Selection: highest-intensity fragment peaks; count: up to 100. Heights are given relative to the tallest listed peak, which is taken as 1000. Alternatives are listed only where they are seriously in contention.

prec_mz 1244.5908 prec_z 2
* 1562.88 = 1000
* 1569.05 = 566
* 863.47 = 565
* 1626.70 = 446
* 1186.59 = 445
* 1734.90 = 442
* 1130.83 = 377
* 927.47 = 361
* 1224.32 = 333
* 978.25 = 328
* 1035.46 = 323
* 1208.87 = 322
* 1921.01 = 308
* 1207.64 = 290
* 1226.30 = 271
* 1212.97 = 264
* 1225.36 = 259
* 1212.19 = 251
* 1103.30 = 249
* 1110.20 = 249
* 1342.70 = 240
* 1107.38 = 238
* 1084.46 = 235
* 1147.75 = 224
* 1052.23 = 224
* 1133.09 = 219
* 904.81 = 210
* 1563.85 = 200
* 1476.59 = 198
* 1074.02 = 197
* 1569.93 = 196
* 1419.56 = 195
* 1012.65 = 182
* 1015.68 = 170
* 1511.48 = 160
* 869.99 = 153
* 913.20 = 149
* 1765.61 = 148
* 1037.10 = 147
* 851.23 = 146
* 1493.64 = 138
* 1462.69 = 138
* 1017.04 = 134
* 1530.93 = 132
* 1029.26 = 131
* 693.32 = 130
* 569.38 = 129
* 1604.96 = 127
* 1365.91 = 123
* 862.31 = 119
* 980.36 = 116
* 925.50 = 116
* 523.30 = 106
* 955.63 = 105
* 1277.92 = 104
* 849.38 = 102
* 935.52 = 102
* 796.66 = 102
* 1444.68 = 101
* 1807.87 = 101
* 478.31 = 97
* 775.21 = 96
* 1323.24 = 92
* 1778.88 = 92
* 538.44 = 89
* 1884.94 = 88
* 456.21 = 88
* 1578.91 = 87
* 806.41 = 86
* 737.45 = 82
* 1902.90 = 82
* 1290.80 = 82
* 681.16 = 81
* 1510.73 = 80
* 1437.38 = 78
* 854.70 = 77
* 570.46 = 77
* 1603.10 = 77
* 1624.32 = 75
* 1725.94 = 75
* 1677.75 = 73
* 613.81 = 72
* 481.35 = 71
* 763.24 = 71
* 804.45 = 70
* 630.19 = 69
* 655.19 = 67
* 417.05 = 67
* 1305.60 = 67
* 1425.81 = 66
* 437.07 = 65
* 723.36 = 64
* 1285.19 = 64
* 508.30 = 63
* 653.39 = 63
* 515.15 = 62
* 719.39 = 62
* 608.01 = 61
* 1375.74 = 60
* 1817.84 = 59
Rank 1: IPSASIWGNGYSGYGN[Deamidated]GITNTTTR
Estimated probability: 0.90
Other candidates: none close
Molecular formula: C108H162N30O38
Monoisotopic mass: 2487.1666 Da
Mass error: +0.2 ppm
Backbone bonds with an ion: 11 of 23
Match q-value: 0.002
From protein: SWI/SNF chromatin-remodeling complex subunit SNF5 (SNF5, P18480)
Position in protein: 402-425
Precursor neutral mass: 2487.167 Da
Residues the ladder does not order: I1-S5, W7-N9, G10-Y11, S12-G13, T19-N20, T21-R24
Identified fragments: 478.31: y4, 693.32: y6, 806.41: y7, 863.47: y8, 978.25: y9, 1035.46: y10, 1342.70: y13, 1562.88: y15, 1017.04: y19++, 456.21: b5, 569.38: b6, 1290.80: b13, 1510.73: b15, 1902.90: y18-NH3, 1130.83: y22-H2O++, 737.45: b7-H2O, 1493.64: b15-NH3, 1778.88: b18-NH3, 955.63: a10, 1425.81: a14, 1563.85: y15 isotope

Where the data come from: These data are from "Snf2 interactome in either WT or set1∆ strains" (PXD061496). Organism(s): Saccharomyces cerevisiae. Experimental condition: material: Snf2-GFP affinity purification; extract: GFP nanobody pull-down, in-gel trypsin digest. Proteins were subjected to digestion with trypsin. Acquisition instrument: Orbitrap Fusion. The fragment scans are low resolution (about ±0.5 m/z).